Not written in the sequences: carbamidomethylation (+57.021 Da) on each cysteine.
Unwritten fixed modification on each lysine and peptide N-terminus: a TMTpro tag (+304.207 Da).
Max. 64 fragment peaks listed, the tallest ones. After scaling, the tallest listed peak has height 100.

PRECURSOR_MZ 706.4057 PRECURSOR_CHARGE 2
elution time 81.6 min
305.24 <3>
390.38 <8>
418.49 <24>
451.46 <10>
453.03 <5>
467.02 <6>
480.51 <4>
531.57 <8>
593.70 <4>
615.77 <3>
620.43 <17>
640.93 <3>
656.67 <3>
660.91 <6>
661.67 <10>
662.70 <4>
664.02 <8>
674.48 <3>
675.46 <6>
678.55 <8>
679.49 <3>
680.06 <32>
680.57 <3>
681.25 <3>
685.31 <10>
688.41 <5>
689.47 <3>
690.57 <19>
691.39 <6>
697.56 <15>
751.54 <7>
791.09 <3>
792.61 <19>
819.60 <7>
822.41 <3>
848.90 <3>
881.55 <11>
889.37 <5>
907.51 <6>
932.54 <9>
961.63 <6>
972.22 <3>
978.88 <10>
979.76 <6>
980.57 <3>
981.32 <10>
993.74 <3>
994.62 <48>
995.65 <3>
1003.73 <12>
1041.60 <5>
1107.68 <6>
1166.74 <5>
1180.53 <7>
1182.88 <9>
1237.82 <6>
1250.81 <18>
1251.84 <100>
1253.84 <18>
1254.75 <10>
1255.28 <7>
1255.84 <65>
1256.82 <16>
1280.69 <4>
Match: IICQIAYAR (0.99)
Modified residues: only the fixed ones
Formula: C57[13C]7H107N15[15N]2O16S
Error: -0.7 ppm
Matched intensity: 23%
Backbone bonds with an ion: 7 of 8
Protein: Large ribosomal subunit protein uL18 (Rpl5, P47962)
Precursor neutral mass: 1410.797 Da
Specificity: one end was not made by the enzyme
Order not fixed by the main ion series: C3-Q4
Assigned peaks:
  994.62 y8
  418.49 b1
  697.56 precursor-H2O^2
  1003.73 b6
  881.55 y7
  932.54 b5
  531.57 b2
  390.38 a1
  819.60 b4
  1237.82 b8
  1166.74 b7
  480.51 y4
  995.65 y8 isotope

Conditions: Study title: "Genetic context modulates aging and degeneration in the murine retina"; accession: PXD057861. The sample originates from Mus musculus. The peptides come from proteins digested with trypsin. The spectra come from Orbitrap Eclipse, and fragmentation was by CID. Fragment masses are of low resolution, good to about 0.5 m/z.